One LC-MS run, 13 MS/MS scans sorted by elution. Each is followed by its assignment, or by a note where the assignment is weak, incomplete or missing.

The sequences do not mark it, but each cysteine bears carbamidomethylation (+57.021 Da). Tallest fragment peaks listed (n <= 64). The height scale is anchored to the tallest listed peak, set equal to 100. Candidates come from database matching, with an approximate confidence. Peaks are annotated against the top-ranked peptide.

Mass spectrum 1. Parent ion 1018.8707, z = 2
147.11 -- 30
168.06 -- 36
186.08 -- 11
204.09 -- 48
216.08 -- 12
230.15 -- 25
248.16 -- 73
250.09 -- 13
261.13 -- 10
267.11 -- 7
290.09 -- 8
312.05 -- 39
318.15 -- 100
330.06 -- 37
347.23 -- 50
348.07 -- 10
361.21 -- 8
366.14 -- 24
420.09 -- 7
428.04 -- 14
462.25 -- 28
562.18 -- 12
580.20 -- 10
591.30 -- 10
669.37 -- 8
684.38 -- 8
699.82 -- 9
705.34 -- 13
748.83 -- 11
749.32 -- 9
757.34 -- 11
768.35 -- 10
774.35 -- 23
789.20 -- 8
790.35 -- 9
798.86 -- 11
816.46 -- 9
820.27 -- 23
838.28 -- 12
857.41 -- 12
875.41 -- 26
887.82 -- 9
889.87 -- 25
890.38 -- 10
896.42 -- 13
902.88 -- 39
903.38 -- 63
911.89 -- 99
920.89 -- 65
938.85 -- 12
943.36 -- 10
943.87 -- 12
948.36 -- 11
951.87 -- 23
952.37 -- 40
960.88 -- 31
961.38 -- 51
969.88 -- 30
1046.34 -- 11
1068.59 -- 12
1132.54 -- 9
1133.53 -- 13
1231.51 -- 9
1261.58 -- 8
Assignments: 147.11: y1, 248.16: y2, 347.23: y3, 462.25: y4, 591.30: y5, 705.34: y6, 748.83: y12++, 230.15: y2-H2O, 774.35: y7-H3PO4, 875.41: y8-H3PO4, 1132.54: y10-H3PO4, 1261.58: y11-H3PO4, 699.82: y12-H3PO4++, 757.34: y13-H3PO4++, 887.82: y14-H2O++, 580.20: b5-H3PO4, 789.20: b6-H2O, 838.28: b7-H3PO4, 1046.34: b8-H2O, 969.88: precursor-H3PO4++
Hits:
1. EDT(ph)DHEEKTS(ph)NEDVTK [0.85]
2. EDT(ph)DHEEKT(ph)SNEDVTK [0.10]
Error: -1.4 ppm; Bond coverage: 7 of 15

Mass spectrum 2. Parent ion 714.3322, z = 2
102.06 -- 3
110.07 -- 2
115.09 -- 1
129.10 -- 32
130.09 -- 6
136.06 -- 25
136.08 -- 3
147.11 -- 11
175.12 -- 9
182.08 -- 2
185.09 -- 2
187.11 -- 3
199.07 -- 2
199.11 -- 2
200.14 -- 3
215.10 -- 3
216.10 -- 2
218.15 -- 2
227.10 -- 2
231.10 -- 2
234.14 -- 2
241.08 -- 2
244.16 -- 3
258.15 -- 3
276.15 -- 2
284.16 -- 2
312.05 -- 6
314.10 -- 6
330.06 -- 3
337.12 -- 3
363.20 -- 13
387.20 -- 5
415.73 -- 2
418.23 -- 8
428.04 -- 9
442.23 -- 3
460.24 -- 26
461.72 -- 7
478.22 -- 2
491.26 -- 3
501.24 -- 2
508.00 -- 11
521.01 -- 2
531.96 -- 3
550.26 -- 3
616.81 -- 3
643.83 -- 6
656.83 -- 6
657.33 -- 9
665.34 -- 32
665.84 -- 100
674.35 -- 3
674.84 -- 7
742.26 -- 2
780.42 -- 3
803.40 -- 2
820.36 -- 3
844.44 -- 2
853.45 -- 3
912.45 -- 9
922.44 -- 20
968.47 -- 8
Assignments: 147.11: y1, 234.14: y2, 418.23: y4, 231.10: b2, 387.20: b3, 550.26: b4, 129.10: y1-H2O, 130.09: y1-NH3, 780.42: y8-H3PO4, 912.45: b8-H3PO4, 665.34: precursor-H3PO4++, 102.06: immonium E, 136.08: immonium Y
Hits:
1. TERYPPVS(ph)PSSK [0.99]
Error: +0.3 ppm; Bond coverage: 6 of 11

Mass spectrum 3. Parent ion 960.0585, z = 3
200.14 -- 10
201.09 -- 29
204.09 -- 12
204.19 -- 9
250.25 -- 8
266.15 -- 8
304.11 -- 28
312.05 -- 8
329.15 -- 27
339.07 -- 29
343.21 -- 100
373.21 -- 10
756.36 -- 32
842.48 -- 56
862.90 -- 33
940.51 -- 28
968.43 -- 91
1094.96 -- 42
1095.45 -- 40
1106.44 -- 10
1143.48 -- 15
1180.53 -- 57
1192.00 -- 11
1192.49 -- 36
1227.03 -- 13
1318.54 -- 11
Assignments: 343.21: y3, 756.36: y7, 968.43: y9, 1180.53: y11, 1094.96: y21++, 1143.48: y22++, 201.09: b2, 329.15: b3
Hits:
1. AEQPS(ph)PPNSDSGQDAHPDPDSNPDPAR [0.90]
Error: +2.1 ppm; Bond coverage: 8 of 26

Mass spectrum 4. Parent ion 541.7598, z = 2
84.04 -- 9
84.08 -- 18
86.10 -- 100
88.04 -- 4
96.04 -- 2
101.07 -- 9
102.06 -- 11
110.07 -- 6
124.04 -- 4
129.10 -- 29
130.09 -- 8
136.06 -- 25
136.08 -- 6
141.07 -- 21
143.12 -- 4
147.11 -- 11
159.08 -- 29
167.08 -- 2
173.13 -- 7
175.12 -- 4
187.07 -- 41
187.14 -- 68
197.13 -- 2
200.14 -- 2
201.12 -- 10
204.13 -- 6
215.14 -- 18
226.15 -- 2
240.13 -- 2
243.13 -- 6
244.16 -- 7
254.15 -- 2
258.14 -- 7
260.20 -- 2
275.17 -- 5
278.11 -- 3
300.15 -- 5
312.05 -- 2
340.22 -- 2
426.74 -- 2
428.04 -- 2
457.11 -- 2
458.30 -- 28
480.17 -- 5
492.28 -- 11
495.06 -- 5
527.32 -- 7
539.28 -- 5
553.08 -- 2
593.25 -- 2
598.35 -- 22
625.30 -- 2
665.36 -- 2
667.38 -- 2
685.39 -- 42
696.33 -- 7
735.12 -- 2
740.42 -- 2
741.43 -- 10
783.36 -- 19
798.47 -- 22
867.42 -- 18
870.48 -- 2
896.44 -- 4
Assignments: 147.11: y1, 260.20: y2, 458.30: y4, 625.30: y5, 696.33: y6, 783.36: y7, 896.44: y8, 187.07: b2, 300.15: b3, 129.10: y1-H2O, 130.09: y1-NH3, 527.32: y5-H3PO4, 598.35: y6-H3PO4, 685.39: y7-H3PO4, 798.47: y8-H3PO4, 159.08: a2, 173.13: int. LS-CO, 187.14: int. TL-CO, 197.13: int. TL-H2O, 201.12: int. LS, 215.14: int. TL, 243.13: int. EL, 84.04: immonium E-H2O, 84.08: immonium K-NH3, 86.10: immonium L/I, 102.06: immonium E
Hits:
1. GELSAS(ph)PTLK [0.99]
Error: -0.6 ppm; Bond coverage: 7 of 9

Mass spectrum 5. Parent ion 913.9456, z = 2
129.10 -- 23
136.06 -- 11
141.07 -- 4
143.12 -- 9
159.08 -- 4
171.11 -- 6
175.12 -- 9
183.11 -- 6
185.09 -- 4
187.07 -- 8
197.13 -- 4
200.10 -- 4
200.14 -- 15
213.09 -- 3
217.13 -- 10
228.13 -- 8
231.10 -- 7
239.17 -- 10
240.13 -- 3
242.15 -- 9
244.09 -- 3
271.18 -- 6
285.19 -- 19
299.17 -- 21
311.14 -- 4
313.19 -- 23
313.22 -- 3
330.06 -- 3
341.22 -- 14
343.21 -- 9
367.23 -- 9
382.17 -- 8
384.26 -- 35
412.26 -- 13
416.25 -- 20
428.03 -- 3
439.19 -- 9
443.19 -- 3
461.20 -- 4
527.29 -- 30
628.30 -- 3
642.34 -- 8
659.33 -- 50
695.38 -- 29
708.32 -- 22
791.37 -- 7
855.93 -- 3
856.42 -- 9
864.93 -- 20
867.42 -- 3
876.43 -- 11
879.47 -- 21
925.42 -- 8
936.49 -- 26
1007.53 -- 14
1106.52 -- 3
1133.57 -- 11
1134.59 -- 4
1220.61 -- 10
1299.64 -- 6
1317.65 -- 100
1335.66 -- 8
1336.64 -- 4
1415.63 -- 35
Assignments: 175.12: y1, 343.21: y3, 527.29: y5, 695.38: y7, 879.47: y9, 936.49: y10, 1007.53: y11, 1415.63: y15, 708.32: y15++, 171.11: b2, 242.15: b3, 299.17: b4, 412.26: b5, 1133.57: y13-H3PO4, 1220.61: y14-H3PO4, 1317.65: y15-H3PO4, 659.33: y15-H3PO4++, 143.12: a2, 271.18: a4, 384.26: a5, 185.09: int. PS, 200.10: int. AAG, 313.19: int. AAGL
Hits:
1. VAAGLPSGS(ph)AGPSPAPSPAR [0.70]
2. VAAGLPS(ph)GSAGPSPAPSPAR [0.30]

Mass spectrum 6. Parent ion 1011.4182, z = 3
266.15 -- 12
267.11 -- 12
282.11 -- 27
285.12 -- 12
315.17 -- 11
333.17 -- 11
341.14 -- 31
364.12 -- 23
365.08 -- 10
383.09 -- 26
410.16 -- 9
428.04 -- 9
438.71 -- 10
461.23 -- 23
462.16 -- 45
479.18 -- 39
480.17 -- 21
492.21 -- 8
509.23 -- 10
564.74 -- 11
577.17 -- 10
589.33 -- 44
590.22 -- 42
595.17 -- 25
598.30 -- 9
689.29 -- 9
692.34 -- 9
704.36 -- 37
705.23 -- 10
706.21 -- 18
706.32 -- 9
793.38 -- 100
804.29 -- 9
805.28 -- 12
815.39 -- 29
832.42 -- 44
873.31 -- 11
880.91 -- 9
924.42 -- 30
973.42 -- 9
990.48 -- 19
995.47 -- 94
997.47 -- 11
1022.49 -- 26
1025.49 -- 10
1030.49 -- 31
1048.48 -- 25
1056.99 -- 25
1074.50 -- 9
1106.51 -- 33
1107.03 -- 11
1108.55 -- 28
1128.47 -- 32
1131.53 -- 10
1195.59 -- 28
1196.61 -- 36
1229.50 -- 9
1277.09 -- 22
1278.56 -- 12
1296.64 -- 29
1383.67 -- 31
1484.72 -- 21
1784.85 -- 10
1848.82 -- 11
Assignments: 333.17: y3, 461.23: y4, 589.33: y5, 704.36: y6, 832.42: y7, 995.47: y8, 1108.55: y9, 1195.59: y10, 598.30: y10++, 1296.64: y11, 1383.67: y12, 692.34: y12++, 1484.72: y13, 880.91: y15++, 924.42: y16++, 1022.49: y18++, 383.09: b3, 595.17: b5, 315.17: y3-H2O, 815.39: y7-NH3, 990.48: y18-CH4SO++, 1056.99: y19-H3PO4++, 1106.51: y20-H3PO4++, 285.12: b3-H3PO4, 365.08: b3-H2O, 577.17: b5-H2O, 705.23: b6-H2O, 706.21: b6-NH3, 804.29: b7-H2O, 805.28: b7-NH3, 341.14: int. PDQ, 364.12: int. VS(ph)P
Hits:
1. QSS(ph)PDQVS(ph)PVSEM(ox)TSTSLYQDKQEGK [0.85]
2. QS(ph)SPDQVS(ph)PVSEM(ox)TSTSLYQDKQEGK [0.15]
Error: -2.6 ppm; Bond coverage: 16 of 25

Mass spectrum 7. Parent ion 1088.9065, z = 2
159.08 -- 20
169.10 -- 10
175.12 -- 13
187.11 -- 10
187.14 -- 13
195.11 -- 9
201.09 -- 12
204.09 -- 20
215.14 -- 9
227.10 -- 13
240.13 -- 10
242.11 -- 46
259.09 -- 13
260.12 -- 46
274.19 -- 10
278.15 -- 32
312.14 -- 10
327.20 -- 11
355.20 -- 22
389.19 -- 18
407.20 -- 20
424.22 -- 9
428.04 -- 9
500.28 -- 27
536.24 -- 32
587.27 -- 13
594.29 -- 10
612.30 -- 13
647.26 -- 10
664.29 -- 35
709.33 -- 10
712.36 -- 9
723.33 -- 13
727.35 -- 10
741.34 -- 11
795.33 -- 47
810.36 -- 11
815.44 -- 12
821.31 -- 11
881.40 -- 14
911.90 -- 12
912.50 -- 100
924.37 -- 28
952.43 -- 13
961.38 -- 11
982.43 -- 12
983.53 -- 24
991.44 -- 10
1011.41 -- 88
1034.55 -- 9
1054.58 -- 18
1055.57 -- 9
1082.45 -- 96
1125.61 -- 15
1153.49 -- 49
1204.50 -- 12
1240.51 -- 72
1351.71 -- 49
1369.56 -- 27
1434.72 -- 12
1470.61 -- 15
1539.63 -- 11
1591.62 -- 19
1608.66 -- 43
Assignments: 278.15: y2, 407.20: y3, 536.24: y4, 664.29: y5, 795.33: y6, 924.37: y7, 1011.41: y8, 1082.45: y9, 1153.49: y10, 1240.51: y11, 1369.56: y12, 1470.61: y13, 159.08: b2, 260.12: b3, 389.19: y3-H2O, 647.26: y5-NH3, 1539.63: y14-H3PO4, 242.11: b3-H2O, 355.20: b4-H2O, 187.14: int. TL-CO, 215.14: int. TL, 259.09: int. EE
Hits:
1. SATLS(ph)S(ph)TESAASEMQEEMK [0.90]
Error: -0.3 ppm; Bond coverage: 14 of 18

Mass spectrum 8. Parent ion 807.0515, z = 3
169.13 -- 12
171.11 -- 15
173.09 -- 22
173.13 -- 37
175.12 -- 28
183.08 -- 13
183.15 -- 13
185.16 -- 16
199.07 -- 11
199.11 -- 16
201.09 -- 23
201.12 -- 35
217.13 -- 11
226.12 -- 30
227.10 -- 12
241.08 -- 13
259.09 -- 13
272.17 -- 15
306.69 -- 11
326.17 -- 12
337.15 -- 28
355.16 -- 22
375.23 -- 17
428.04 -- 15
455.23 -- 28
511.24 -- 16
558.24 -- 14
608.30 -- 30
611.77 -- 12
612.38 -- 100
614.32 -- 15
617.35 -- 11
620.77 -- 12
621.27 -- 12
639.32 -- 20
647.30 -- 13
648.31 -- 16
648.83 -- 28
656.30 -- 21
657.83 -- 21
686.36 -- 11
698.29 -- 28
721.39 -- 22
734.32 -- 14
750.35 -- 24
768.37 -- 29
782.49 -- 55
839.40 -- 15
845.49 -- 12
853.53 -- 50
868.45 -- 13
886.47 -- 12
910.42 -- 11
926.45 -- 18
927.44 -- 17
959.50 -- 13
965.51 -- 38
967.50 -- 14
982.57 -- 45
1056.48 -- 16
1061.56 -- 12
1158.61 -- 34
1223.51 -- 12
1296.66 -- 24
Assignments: 175.12: y1, 612.38: y5, 306.69: y5++, 782.49: y7, 853.53: y8, 982.57: y9, 927.44: b8, 1056.48: b9, 511.24: b4-NH3, 910.42: b8-NH3, 620.77: b11-H3PO4++, 621.27: b11-H3PO4++ 13C
Hits:
1. QGWRPSSQEDS(ph)VEAGLPLQVR [0.90]
Error: -0.1 ppm; Bond coverage: 7 of 20

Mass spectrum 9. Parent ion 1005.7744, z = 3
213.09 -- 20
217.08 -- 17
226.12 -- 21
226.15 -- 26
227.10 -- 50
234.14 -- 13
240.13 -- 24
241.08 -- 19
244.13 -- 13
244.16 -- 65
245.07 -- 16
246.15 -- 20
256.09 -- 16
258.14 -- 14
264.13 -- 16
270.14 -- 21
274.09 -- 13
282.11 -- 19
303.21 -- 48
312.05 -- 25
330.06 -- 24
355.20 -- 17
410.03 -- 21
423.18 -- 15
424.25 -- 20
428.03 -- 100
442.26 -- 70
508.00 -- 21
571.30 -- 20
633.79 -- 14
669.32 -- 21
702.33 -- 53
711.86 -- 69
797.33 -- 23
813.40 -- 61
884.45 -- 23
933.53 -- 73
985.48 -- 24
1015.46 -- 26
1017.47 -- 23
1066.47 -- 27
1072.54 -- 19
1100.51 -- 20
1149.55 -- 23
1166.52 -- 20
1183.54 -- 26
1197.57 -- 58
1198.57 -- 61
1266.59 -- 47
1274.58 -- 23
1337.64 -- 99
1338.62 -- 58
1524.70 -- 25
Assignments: 244.16: y2, 442.26: y4, 571.30: y5, 813.40: y7, 884.45: y8, 985.48: y9, 1100.51: y10, 1197.57: y11, 1017.47: y19++, 226.15: y2-H2O, 424.25: y4-H2O, 1266.59: y12-H3PO4, 633.79: y12-H3PO4++, 1337.64: y13-H3PO4, 669.32: y13-H3PO4++, 270.14: b3-H3PO4, 797.33: b8-H3PO4, 1183.54: b12-H3PO4, 240.13: int. SVA-H2O, 258.14: int. SVA, 1198.57: y11 13C
Hits:
1. SLS(ph)PDDAESLSVLSVAS(ph)PDTANQEPTPK [0.55]
2. S(ph)LSPDDAESLSVLSVAS(ph)PDTANQEPTPK [0.10]
3. SLSPDDAESLS(ph)VLSVAS(ph)PDTANQEPTPK [0.10]
4. SLSPDDAESLSVLS(ph)VAS(ph)PDTANQEPTPK [0.05]

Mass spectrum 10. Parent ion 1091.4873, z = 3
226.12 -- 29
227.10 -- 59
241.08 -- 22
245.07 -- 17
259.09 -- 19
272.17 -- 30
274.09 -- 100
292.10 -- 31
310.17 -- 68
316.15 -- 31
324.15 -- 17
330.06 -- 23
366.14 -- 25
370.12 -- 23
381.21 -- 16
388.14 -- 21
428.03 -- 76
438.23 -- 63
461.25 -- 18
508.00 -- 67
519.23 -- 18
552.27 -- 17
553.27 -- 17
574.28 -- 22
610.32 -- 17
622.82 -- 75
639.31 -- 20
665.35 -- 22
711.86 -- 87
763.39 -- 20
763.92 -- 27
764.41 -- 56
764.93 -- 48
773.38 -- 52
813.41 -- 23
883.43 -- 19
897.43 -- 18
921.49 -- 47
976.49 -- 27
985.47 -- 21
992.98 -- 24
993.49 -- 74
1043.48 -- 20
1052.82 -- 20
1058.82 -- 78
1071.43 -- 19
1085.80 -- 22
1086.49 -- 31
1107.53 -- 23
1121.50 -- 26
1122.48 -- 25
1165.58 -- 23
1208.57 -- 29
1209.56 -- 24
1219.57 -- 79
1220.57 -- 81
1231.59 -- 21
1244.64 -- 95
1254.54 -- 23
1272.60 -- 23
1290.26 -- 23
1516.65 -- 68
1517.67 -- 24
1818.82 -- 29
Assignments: 310.17: y2, 381.21: y3, 438.23: y4, 552.27: y5, 665.35: y6, 610.32: b5, 773.38: b6, 985.47: b8, 1272.60: b11, 1516.65: b13, 1121.50: y10-H3PO4, 1220.57: y11-H3PO4, 1254.54: b11-H2O, 1058.82: precursor-H3PO4+++, 1085.80: precursor-NH3+++
Hits:
1. RPDIQYPDATDEDITSHVES(ph)EELNGAYK [0.85]
Error: +6.3 ppm; Bond coverage: 10 of 27

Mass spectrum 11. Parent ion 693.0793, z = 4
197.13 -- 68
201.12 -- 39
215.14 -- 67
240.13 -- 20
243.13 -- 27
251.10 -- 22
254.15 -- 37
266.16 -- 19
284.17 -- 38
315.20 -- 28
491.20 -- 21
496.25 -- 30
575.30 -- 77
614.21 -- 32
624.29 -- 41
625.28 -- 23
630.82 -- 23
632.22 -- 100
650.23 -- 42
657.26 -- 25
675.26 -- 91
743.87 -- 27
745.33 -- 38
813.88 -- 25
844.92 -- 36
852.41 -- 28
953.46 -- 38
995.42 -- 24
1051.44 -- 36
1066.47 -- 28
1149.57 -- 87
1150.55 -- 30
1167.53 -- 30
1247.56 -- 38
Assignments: 284.17: y2, 496.25: y4, 1051.44: y9, 1247.56: y11, 624.29: y11++, 852.41: y15++, 745.33: b7, 995.42: b9, 1066.47: b10, 1167.53: b11, 953.46: y9-H3PO4, 1149.57: y11-H3PO4, 575.30: y11-H3PO4++
Hits:
1. LKSEGDDYSATLLEPVTSSLS(ph)PDHK [0.50]
2. LKSEGDDYSATLLEPVTS(ph)SLSPDHK [0.20]
3. LKSEGDDYSATLLEPVTSS(ph)LSPDHK [0.15]
4. LKSEGDDYSATLLEPVT(ph)SSLSPDHK [0.05]

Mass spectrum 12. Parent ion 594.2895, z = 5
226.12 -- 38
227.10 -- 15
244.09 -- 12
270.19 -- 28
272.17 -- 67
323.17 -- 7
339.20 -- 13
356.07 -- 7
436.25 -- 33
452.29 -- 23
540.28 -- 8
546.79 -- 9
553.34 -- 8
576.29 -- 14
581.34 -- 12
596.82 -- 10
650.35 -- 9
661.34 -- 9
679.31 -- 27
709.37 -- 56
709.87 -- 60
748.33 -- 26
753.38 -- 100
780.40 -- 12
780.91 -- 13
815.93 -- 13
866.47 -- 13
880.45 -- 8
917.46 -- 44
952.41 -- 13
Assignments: 709.37: y12++, 780.40: y14++, 815.93: y15++, 270.19: b2, 679.31: b5, 952.41: b8, 661.34: y5-NH3, 452.29: b4-H3PO4, 581.34: b5-H3PO4, 748.33: b6-H2O, 244.09: int. GEG, 780.91: y14++ 13C
Hits:
1. RLS(ph)LESEGAGEGAAAAPELSALEEAFRR [0.90]
Error: -0.8 ppm; Bond coverage: 6 of 27

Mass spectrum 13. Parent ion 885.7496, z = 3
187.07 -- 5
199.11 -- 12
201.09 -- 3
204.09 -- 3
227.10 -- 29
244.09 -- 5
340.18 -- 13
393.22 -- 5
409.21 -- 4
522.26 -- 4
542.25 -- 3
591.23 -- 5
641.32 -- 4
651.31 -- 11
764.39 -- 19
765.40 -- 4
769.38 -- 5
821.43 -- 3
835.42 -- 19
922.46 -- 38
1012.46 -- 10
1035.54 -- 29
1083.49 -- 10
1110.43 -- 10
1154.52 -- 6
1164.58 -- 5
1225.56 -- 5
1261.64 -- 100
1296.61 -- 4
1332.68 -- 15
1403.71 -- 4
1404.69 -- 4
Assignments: 393.22: y3, 522.26: y4, 651.31: y5, 764.39: y6, 835.42: y7, 922.46: y8, 1035.54: y9, 1164.58: y10, 1261.64: y11, 1332.68: y12, 1403.71: y13, 1110.43: b11, 409.21: y7-H2O++, 641.32: b6-H3PO4, 769.38: b8-H3PO4, 1012.46: b11-H3PO4, 1083.49: b12-H3PO4, 1154.52: b13-H3PO4, 1225.56: b14-H3PO4, 187.07: int. EG, 199.11: int. PE-CO, 201.09: int. EA, 227.10: int. PE, 244.09: int. GEG, 340.18: int. PEL
Hits:
1. LS(ph)LESEGAGEGAAAAPELSALEEAFR [0.45]
2. LSLES(ph)EGAGEGAAAAPELSALEEAFR [0.40]

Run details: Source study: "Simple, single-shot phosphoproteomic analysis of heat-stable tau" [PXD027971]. Species listed for the study: Macaca mulatta and Rattus norvegicus. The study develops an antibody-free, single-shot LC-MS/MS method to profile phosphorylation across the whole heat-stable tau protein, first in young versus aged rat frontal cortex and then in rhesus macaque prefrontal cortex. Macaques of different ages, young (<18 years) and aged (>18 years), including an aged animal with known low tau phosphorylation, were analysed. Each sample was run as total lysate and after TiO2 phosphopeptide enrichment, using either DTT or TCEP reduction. Experimental condition: material: dorsolateral prefrontal cortex; time: 28.6 years of age; age group: aged; extract: heat-stable fraction, TiO2 phosphopeptide enrichment. The peptides result from digestion with trypsin. Instrument used: Q Exactive.